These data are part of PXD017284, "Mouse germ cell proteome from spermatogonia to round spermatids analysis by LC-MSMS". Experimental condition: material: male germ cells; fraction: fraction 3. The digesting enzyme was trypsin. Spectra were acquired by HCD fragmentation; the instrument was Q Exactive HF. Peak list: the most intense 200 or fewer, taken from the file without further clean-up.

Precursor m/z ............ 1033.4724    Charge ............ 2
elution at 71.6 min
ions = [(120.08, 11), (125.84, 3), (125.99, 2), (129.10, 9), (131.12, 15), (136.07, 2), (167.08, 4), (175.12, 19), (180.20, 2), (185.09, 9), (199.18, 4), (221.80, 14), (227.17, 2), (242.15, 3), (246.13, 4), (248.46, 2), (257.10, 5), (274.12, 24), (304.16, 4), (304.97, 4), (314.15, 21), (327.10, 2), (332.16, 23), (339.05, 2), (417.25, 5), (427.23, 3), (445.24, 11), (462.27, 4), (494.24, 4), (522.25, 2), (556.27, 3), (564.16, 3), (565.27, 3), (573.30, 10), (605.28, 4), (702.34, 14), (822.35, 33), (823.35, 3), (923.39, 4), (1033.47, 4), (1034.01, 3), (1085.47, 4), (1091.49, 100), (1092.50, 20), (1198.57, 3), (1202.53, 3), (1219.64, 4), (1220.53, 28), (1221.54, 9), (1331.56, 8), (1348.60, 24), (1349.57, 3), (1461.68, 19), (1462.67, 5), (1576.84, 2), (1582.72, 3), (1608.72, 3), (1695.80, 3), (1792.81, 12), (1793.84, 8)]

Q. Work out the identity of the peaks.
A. y1 175.12, y4 494.24, y5 565.27, y7 822.35, y8 923.39, y10 1091.49, y11 1220.53, y12 1348.60, y13 1461.68, y14 1608.72, y15 1695.80, y16 1792.81, b2 274.12, b5 605.28, y11-H2O 1202.53, y12-NH3 1331.56, a2 246.13, parent++ 1033.47, PS-H2O internal 167.08, PS internal 185.09, LQ internal 242.15, PSF-H2O internal 314.15, PSF internal 332.16, PSFL internal 445.24, PSFLQ internal 573.30, PSFLQE internal 702.34, F immonium 120.08, y7 iso1 823.35, y10 iso1 1092.50, y11 iso1 1221.54

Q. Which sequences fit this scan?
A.
* LC(+57.02)PSFLQEPATPC(+57.02)AFGDR - 99%

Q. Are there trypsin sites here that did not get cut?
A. No, none.

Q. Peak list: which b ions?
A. b2 and b5.

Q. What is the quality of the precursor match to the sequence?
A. Error in ppm: -4.6 (calculated m/z 1033.4771).

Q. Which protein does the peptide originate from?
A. tRNA-dihydrouridine(47) synthase [NAD(P)(+)]-like (Dus3l, Q91XI1), residues 112 to 129.